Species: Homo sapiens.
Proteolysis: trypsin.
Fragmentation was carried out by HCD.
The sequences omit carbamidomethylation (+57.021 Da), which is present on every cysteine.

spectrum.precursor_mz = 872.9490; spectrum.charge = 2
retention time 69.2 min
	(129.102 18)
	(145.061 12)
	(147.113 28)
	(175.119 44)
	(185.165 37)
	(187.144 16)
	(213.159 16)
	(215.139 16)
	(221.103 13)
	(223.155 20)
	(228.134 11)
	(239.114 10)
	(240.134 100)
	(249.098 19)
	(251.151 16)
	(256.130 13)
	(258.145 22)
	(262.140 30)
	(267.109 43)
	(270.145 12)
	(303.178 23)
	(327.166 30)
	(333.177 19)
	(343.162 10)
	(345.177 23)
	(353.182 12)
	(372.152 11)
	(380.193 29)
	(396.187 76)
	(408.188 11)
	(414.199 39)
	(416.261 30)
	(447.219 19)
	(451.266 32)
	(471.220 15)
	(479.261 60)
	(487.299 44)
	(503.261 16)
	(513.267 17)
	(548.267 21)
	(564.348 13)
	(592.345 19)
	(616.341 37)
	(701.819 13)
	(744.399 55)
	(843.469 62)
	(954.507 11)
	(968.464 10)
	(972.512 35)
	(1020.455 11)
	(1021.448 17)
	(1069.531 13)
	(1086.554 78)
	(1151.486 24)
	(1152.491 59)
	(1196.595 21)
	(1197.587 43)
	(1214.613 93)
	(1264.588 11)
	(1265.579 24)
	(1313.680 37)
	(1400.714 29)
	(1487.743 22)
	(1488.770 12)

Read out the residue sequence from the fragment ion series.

Precursor: m/z 872.9490; charge: 2+; neutral mass: 1743.883 Da.

y series from the C-terminal end, starting value H2O + H+ (19.018):
y1 175.119: +156.101 = R
y2 303.178: +128.059 = Q
y3 416.261: +113.083 = L/I
y4 487.299: +71.038 = A
y5 616.341: +129.042 = E
y6 744.399: +128.058 = Q
y7 843.469: +99.070 = V
y8 972.512: +129.043 = E
y9 1086.554: +114.042 = N
y10 1214.613: +128.059 = Q
y11 1313.680: +99.067 = V
y12 1400.714: +87.034 = S
y13 1487.743: +87.029 = S
From the end of the y ladder to the whole peptide (MH+): 257.15 = a gap that may be E + K, or R + T (this step gives no order)

Here is the b series, read from the N-terminus and starting from a proton (1.007):
b 145.061: +144.054 = a gap that may be G + S (this step gives no order)
b 258.145: +113.084 = L/I
b 345.177: +87.032 = S

The steps fix (144.054 Da)LSSVQNEVQEALQR, where a mass stands for residues that they leave open. I and L are not distinguished.

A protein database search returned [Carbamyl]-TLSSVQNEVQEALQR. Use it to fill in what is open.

The gap of 144.054 is [Carbamyl]-T, calculated 144.053.
Total: 1743.875 Da calculated, 1743.883 Da from the precursor.

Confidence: almost certain, 99%
Assignments:
240.134 b2-H2O
1214.613 y10
1086.554 y9
843.469 y7
744.399 y6
487.299 y4
175.119 y1
1197.587 y10-NH3
414.199 b4-H2O
1313.680 y11
616.341 y5
972.512 y8
327.166 b3-H2O
416.261 y3
1400.714 y12
303.178 y2
345.177 b3
258.145 b2
1487.743 y13
1196.595 y10-H2O
513.267 b5-H2O
471.220 VQNE internal
1069.531 y9-NH3
145.061 b1
228.134 VQ internal
372.152 QNE internal
954.507 y8-H2O
343.162 NEV internal